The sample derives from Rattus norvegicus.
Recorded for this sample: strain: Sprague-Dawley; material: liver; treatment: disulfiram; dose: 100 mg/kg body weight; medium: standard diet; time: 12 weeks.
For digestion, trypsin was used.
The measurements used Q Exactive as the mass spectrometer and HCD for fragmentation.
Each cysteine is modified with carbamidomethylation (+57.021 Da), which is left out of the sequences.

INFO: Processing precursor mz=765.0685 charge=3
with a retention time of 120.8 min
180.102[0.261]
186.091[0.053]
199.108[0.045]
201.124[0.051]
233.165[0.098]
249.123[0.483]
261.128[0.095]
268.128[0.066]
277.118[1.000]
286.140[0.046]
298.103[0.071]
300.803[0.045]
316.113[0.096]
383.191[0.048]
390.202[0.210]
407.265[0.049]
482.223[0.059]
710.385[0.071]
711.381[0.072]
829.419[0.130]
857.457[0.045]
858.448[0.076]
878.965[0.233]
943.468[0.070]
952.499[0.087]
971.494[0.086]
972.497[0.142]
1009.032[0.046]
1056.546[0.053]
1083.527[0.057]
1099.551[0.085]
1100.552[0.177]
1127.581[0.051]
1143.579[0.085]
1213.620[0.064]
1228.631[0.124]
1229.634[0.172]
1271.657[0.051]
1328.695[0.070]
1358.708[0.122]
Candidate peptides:
1) FEIFPTSISKDELQNHFIK: 90%
PTMs: none; Molecular formula: C107H161N25O31; Mass error: +2.0 ppm; Share of listed intensity explained: 51%; Bonds covered: 6 of 18; Protein: UDP-glucuronosyltransferase (LOC134478834, A0ABK0L4Q8); Residues: 77-95; Protein's organism: Rattus norvegicus; Measured neutral mass: 2292.184 Da; Order not fixed by the main ion series: F1-E2, P5-I8, S9-K10, D11-H16, F17-K19
Explained peaks: y3 407.27; y9 1143.58; y11 1358.71; y15^2 878.97; y16^2 952.50; y17^2 1009.03; b2 277.12; b3 390.20; a2 249.12; int PT 199.11; int SI 201.12; int PTS-H2O 268.13; int PTS 286.14
Looks chimeric with: LM(+15.99)NESLM(+15.99)LVTALNPHIGYDK (3+, m/z 764.39): b2 261.13; y4 482.22; y7 829.42; y8 943.47; y9 1056.55; y10 1127.58; y11 1228.63